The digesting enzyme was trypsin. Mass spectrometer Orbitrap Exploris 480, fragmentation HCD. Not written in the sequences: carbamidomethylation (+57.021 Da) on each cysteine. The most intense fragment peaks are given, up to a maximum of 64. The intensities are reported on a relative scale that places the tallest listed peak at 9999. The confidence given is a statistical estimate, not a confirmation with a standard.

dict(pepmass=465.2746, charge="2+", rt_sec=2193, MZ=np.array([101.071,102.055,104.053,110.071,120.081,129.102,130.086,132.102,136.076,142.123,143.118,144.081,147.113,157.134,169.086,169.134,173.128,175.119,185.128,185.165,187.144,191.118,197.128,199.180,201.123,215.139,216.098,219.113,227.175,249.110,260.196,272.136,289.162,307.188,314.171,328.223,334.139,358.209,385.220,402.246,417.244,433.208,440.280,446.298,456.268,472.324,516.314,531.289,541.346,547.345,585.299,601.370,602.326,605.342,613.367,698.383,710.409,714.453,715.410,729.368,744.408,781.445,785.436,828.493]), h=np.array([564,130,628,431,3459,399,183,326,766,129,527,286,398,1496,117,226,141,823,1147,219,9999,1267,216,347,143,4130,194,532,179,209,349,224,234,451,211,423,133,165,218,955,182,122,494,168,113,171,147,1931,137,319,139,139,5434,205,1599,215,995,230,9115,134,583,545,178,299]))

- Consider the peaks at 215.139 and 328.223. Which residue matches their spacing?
  Spacing 113.084 -> leucine or isoleucine (L/I), residue mass 113.084.

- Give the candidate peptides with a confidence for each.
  {"TLLAELNR": "99%"}

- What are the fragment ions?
  102.055 [imm. E] | 157.134 [LA-CO internal] | 175.119 [y_1] | 185.128 [LA internal] | 187.144 [a_2] | 197.128 [b_2-H2O] | 199.180 [LL-CO internal] | 215.139 [b_2] | 227.175 [LL internal] | 272.136 [y_2-NH3] | 289.162 [y_2] | 314.171 [LAE internal] | 328.223 [b_3] | 358.209 [y_6++] | 385.220 [y_3-NH3] | 402.246 [y_3] | 456.268 [parent-H2O++] | 531.289 [y_4] | 585.299 [y_5-NH3] | 602.326 [y_5] | 698.383 [y_6-NH3] | 715.410 [y_6] | 828.493 [y_7]

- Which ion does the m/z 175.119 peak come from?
  m/z 175.119 is assigned as y_1, that is, the last residue (R), charge 1+.

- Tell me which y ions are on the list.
  y1, y2, y3, y4, y5, y6 and y7.

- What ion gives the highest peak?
  That's a_2 at m/z 187.144, in other words the first 2 residues (TL), charge 1+, minus CO.